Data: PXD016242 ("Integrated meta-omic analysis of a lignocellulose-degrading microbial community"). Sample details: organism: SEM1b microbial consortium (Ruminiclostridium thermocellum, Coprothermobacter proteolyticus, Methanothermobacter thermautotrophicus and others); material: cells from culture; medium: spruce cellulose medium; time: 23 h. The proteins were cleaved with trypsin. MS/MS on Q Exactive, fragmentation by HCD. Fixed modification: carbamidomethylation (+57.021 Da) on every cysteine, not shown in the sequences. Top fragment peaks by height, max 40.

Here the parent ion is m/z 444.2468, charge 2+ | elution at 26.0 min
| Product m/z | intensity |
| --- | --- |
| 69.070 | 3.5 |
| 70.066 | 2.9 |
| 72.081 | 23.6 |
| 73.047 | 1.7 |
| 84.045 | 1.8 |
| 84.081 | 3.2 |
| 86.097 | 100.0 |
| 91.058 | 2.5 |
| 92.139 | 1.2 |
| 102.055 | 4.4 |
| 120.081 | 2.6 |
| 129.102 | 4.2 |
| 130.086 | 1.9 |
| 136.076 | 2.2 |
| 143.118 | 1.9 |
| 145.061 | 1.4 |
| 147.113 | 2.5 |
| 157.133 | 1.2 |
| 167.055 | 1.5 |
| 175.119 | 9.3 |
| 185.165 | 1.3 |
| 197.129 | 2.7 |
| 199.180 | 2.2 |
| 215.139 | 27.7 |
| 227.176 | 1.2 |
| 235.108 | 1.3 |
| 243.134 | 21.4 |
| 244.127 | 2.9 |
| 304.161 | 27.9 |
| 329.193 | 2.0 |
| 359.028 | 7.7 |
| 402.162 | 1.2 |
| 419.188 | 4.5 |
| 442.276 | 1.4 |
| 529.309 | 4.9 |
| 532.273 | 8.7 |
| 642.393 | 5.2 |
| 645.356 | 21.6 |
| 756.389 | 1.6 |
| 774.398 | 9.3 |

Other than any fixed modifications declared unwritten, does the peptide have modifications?
Yep: deamidation on N5.

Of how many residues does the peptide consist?
It contains 7 residues.

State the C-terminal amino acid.
Residue: arginine (R).

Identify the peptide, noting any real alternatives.
IEILN(deam)ER
Posterior probability: 0.99

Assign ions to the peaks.
imm(L/I) 86.097
y2+ 304.161
a2+ 215.139
y5+ 645.356
b2+ 243.134
y1+ 175.119
y6+ 774.398
y4+ 532.273
y3+ 419.188
imm(E) 102.055
int. IL-CO 199.180
imm(E-H2O) 84.045
y6-H2O+ 756.389
int. IL 227.176
y3-NH3+ 402.162

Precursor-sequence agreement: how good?
From the calculated m/z, 444.2453, an error of +3.4 ppm follows.

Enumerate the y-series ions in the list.
y1, y2, y3, y4, y5 and y6.